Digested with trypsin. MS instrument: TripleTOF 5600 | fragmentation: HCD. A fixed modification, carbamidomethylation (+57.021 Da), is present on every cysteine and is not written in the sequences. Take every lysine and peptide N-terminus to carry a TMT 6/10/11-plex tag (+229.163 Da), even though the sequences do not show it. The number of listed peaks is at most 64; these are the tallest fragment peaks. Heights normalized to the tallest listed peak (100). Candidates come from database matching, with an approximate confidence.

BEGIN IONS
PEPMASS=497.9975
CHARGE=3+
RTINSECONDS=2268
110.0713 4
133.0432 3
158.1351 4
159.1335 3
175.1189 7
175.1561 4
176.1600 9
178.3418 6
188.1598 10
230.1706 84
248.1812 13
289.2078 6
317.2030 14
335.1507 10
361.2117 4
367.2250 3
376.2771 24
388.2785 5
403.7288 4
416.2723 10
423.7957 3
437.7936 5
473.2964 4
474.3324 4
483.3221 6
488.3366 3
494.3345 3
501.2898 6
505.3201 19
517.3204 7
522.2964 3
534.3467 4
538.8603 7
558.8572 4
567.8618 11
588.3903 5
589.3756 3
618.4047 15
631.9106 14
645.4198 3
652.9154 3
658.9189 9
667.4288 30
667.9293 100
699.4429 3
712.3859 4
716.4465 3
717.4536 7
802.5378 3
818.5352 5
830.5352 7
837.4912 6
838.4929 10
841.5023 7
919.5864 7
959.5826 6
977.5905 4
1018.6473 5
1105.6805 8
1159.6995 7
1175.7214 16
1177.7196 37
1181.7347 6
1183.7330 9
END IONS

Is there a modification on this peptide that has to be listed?
None.

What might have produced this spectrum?
SVTKLEK
Chance of being right: 99%

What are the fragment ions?
y1	376.2771
y2	505.3201
y3	618.4047
y4 2+	488.3366
y5 2+	538.8603
y6 2+	588.3903
b1	317.2030
b2	416.2723
b3	517.3204
b4 2+	437.7936
b5 2+	494.3345
b6 2+	558.8572
a1	289.2078
a2	388.2785
intact tag	230.1706

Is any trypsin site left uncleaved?
No cut occurred after K4, so the count is 1.

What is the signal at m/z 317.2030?
At m/z 317.2030: b1, corresponding to the first residue (S), charge 1+.